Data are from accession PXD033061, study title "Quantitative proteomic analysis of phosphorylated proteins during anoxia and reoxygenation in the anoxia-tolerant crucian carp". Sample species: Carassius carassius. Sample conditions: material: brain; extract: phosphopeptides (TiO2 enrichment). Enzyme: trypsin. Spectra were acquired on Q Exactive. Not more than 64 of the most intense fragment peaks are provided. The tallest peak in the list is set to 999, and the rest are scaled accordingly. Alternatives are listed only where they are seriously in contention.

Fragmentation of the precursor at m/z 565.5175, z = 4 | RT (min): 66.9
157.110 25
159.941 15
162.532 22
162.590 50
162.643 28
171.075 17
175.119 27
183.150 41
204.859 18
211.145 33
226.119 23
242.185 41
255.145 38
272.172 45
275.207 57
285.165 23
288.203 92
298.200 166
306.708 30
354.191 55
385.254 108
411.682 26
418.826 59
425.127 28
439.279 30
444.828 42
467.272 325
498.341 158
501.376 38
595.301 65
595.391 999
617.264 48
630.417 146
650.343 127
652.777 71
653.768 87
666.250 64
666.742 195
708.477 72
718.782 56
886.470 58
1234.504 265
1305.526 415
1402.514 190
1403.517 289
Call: QHS[+79.9663]LDEHHGNNAMLPLLPR - fairly confident
Error: -0.3 ppm | Bond coverage: 6 of 18 | Protein match: Interleukin-1 receptor accessory protein-like 1-A isoform X1 (LOC113108110, A0A6P6PZU2) | Location: 689-707
Identified fragments: 157.110: y1-18 | 175.119: y1 | 183.150: int LP-28 | 211.145: int LP | 255.145: y2-17 | 272.172: y2 | 298.200: y5^2+ | 385.254: y3 | 498.341: y4 | 595.391: y5 | 666.250: b11-18^2+ | 666.742: b11-17^2+ | 708.477: y6 | 1402.514: b12-18 | 1403.517: b12-17